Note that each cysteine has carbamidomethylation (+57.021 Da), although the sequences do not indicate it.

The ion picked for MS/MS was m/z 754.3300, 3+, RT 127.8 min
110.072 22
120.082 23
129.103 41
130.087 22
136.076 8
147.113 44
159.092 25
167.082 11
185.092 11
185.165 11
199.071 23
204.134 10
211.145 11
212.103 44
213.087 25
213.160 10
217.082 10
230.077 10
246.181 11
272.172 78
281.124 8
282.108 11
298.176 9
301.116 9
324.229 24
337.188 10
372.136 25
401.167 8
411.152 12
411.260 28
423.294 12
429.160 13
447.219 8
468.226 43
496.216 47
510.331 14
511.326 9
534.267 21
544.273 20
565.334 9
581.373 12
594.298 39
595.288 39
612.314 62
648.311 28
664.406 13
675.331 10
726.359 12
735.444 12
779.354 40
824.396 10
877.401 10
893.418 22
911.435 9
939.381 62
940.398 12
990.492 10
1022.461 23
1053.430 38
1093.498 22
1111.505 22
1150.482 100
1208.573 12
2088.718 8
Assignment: QPTWVPDSEAPNCMNCQVK (prob. 98%)
PTMs: only the fixed ones | Molecular formula: C94H145N27O32S3 | Calculated mass: 2259.9711 Da | Error: -1.3 ppm | Intensity explained: 62% | Bond coverage: 11 of 18 | Protein match: Zinc finger FYVE domain-containing protein 16 (ZFYVE16, Q7Z3T8) | Species: Homo sapiens
Fragment ions:
y1-18: 129.103
y1-17: 130.087
y1: 147.113
W immonium: 159.092
internal-PD-28: 185.092
internal-SE-18: 199.071
internal-PN: 212.103
internal-PD: 213.087
internal-SE: 217.082
y2: 246.181
internal-PNC: 372.136
internal-PDSE: 429.160
b4-17: 496.216
y4: 534.267
b5-18: 594.298
b5-17: 595.288
b5: 612.314
y5: 648.311
y6: 779.354
b7: 824.396
b8-18: 893.418
b8: 911.435
y7: 939.381
b9-18: 1022.461
y8: 1053.430
b10-18: 1093.498
b10: 1111.505
y9: 1150.482

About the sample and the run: The sample was prepared from Homo sapiens. The sample: strain: HEK293T; material: cells; method: Q Exactive, data-dependent MS/MS. Enzyme: trypsin. Precursors were fragmented using HCD.